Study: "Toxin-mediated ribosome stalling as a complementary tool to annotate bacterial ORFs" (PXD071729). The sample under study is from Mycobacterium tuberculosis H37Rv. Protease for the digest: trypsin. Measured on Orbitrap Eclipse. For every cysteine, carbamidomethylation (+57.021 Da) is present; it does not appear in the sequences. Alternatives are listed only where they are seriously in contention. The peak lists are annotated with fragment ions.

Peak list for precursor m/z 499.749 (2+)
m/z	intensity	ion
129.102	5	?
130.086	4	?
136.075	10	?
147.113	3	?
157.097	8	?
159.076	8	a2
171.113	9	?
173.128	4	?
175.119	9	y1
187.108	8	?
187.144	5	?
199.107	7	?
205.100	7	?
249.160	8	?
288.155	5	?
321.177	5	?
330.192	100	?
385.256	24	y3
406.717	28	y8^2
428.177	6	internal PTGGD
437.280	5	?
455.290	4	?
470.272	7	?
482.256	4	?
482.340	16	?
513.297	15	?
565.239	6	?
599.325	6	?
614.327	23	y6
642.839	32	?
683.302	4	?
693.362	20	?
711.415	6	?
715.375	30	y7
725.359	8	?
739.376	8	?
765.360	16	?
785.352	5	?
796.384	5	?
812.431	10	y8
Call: DAPTGGDPLR
Match probability: 99%
Not ruled out: nothing close
Modified residues: none
Calculated mass: 997.4829 Da
Explained intensity: 28%
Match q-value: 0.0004
Protein: Anthranilate synthase component 1 (trpE, P9WFX3)
Location: 93-102
Precursor neutral mass: 997.483 Da
Order not shown by the fragments: D1-A2, G5-D7, P8-L9